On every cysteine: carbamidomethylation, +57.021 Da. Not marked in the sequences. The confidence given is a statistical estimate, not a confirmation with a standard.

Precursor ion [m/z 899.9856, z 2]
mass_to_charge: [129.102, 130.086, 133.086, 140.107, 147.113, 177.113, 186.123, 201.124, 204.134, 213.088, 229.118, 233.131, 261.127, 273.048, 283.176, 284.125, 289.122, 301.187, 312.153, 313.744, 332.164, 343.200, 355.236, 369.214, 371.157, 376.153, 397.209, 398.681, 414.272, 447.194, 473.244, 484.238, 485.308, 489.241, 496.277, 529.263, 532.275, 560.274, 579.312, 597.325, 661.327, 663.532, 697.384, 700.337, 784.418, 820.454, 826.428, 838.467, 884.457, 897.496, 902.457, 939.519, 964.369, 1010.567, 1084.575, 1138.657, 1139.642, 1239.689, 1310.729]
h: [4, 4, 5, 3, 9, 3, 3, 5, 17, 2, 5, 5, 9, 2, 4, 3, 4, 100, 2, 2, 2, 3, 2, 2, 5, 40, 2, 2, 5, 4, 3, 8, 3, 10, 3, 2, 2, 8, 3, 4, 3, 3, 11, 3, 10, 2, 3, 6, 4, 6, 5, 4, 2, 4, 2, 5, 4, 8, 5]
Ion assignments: [(147.11, "y1 +K"), (204.13, "y2 +G"), (301.19, "y3 +P"), (414.27, "y4 +I"), (485.31, "y5 +A"), (697.38, "y7 +PD"), (784.42, "y8 +S"), (897.50, "y9 +L"), (1138.66, "y11 +GK[Propionyl]"), (1239.69, "y12 +T"), (1310.73, "y13 +A"), (229.12, "b2 +DI"), (376.15, "b3 +M[Oxidation]"), (489.24, "b4 +L"), (560.27, "b5 +A"), (661.33, "b6 +T"), (902.46, "b8 +GK[Propionyl]"), (129.10, "y1-H2O"), (130.09, "y1-NH3"), (186.12, "y2-H2O"), (283.18, "y3-H2O"), (312.15, "b3-CH4SO"), (496.28, "b5-CH4SO"), (597.33, "b6-CH4SO"), (700.34, "b7-H2O"), (838.47, "b8-CH4SO"), (884.46, "b8-H2O"), (1084.58, "b10-H2O"), (201.12, "a2"), (532.28, "a5"), (213.09, "int PD"), (233.13, "int IM[Oxidation]-CO"), (261.13, "int IM[Oxidation]"), (284.13, "int PDA"), (332.16, "int M[Oxidation]LA"), (343.20, "int TGK[Propionyl]"), (355.24, "int GK[Propionyl]L"), (371.16, "int SPDA"), (397.21, "int PDAI")]
Match: DIM[Oxidation]LATGK[Propionyl]LSPDAIPGK
ID confidence: 90%
Other candidates: none in contention
PTMs: oxidation on M3 and propionylation on K8; Chemical formula: C79H135N19O26S; Precursor error: +1.1 ppm; Matched intensity: 84%; Bond coverage: 13 of 16; Protein's organism: Mus musculus; Neutral mass: 1797.957 Da; Order taken from the database: D1-I2, G7-K8, P11-D12

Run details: Sample source (organism): Mus musculus. For digestion, trypsin was used. Mass spectrometer: Q Exactive HF.